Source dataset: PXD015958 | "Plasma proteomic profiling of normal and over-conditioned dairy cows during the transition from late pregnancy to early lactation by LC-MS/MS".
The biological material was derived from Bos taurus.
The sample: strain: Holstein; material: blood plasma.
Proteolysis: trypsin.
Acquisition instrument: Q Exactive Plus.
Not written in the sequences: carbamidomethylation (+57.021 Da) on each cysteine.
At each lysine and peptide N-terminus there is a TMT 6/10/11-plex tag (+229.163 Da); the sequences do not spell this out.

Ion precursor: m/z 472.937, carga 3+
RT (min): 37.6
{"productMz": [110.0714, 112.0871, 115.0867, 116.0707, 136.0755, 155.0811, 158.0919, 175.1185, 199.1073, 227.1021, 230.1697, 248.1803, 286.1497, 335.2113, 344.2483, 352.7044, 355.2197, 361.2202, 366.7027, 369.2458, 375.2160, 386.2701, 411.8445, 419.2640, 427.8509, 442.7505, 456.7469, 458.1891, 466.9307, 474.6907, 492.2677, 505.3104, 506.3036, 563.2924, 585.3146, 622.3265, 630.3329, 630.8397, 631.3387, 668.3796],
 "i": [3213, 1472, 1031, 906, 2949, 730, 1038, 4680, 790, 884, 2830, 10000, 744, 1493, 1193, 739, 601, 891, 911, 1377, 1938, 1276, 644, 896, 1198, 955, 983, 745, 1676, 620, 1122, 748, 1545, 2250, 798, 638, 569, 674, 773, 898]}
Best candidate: RP[Oxidation]QQVPGYAR
Certainty: unlikely, 30%
Not ruled out: RPQQVP[Oxidation]GYAR, unlikely, 5%; anything else, likely, 65%
Measured neutral mass: 1415.789 Da
Assignments for the leading candidate: y1 +R (175.12), y5 (563.29), b1 +R (386.27), y1-NH3 (158.09), parent-H2O 3+ (466.93), imm. R-NH3 (112.09), imm. Y (136.08), whole tag (230.17)